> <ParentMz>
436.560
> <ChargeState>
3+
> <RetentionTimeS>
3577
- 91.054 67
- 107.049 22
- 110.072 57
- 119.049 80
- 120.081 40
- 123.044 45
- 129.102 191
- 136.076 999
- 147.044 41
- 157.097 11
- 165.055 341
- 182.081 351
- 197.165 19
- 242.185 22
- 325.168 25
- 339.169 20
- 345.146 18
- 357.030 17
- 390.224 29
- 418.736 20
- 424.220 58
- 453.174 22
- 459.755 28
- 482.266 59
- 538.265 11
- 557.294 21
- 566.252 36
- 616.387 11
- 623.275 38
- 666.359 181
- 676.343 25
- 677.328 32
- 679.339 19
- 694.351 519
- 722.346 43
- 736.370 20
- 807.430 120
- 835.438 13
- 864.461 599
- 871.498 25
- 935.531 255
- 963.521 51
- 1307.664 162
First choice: KIEEGHIGVYY
Chance of being right: 0.99
Lower-ranked matches: nothing close
Mods: none | Matched intensity: 79% | Bonds covered: 7 of 10 | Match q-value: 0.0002 | Organism: Homo sapiens | Measured neutral mass: 1306.658 Da
Explained peaks:
ion	m/z
y1	182.081
y2	345.146
b2	242.185
b5	557.294
b6	694.351
b7	807.430
b8	864.461
b9	963.521
b9 2+	482.266
b6-H2O	676.343
b6-NH3	677.328
b6-NH3 2+	339.169
b8-NH3 2+	424.220
a6	666.359
a9	935.531
p	1307.664
internal-GV-CO	129.102
internal-GV	157.097
internal-EEGH	453.174
Imm-H	110.072
Imm-Y	136.076

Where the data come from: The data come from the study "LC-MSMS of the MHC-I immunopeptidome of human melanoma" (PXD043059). The sample was obtained from Homo sapiens. Recorded for this sample: extract: MHC class I immunoprecipitated peptides. Digestion protocol: none (no protease). Data were collected on orbitrap.